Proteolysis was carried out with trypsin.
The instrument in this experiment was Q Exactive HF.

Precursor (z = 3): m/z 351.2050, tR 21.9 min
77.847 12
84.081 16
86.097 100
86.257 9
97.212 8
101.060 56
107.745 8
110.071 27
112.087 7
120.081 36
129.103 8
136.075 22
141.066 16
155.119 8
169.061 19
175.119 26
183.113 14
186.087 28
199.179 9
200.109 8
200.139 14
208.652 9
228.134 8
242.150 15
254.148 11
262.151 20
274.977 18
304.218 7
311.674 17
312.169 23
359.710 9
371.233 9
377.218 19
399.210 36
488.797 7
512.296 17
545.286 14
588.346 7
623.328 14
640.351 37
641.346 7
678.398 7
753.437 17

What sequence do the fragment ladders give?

Precursor at m/z 351.2050 and 3+, hence neutral mass 1050.593 Da.

y ladder, starting at 19.018 for water plus a proton, read from the C-terminus:
y1 175.119: +156.101 = R
y2 262.151: +87.032 = S
y3 399.210: +137.059 = H
y4 512.296: +113.086 = L/I
y5 640.351: +128.055 = Q
y6 753.437: +113.086 = L/I
Taking the last y ion from MH+ leaves 298.16 = an unassigned stretch

Sequence with mass gaps: [298.16]LQLHSR. L = Leu or Ile.

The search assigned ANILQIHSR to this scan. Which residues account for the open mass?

ANI accounts for the 298.16 gap (calc. 298.164).
Its calculated mass is 1050.593 Da, and the precursor gives 1050.593.

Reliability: very strong, 99%
Assignments:
m/z 86.097: immonium L/I
m/z 110.071: immonium H
m/z 112.087: immonium R-NH3
m/z 169.061: b2-NH3
m/z 175.119: y1
m/z 186.087: b2
m/z 200.109: y3++
m/z 200.139: internal-NI-CO
m/z 228.134: internal-NI
m/z 242.150: internal-LQ
m/z 262.151: y2
m/z 311.674: y5-H2O++
m/z 312.169: y5-NH3++
m/z 377.218: y6++
m/z 399.210: y3
m/z 512.296: y4
m/z 623.328: y5-NH3
m/z 640.351: y5
m/z 753.437: y6